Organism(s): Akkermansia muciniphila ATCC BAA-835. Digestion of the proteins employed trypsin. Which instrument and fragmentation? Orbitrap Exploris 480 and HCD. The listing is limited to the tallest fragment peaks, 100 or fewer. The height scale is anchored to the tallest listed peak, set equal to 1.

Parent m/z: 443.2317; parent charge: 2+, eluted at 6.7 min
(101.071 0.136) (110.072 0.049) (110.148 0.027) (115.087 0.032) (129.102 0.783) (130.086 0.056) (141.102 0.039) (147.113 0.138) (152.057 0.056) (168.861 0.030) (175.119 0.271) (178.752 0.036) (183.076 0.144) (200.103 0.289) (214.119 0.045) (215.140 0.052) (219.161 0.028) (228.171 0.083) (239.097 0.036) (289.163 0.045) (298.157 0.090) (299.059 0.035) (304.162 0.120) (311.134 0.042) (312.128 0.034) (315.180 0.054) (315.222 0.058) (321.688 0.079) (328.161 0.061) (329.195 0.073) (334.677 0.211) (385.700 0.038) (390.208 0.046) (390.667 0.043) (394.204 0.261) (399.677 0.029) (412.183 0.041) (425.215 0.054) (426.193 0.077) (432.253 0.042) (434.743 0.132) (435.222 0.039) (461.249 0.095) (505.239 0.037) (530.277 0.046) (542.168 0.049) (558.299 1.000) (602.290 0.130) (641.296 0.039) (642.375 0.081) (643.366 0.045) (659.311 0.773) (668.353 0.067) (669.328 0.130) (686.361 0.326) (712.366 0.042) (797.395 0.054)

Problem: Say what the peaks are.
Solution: 558.299: y6 | 686.361: y7 | 200.103: b2 | 175.119: y1 | 334.677: y7-H2O++ | 183.076: b2-NH3 | 101.071: imm Q | 669.328: y7-NH3 | 461.249: y5 | 668.353: y7-H2O | 328.161: b3 | 425.215: b4 | 797.395: y8-NH3 | 390.208: y4 | 289.163: y3 | 311.134: b3-NH3

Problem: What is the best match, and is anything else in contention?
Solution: AQQPATGGR
Posterior probability: 99%
Other contenders: none in contention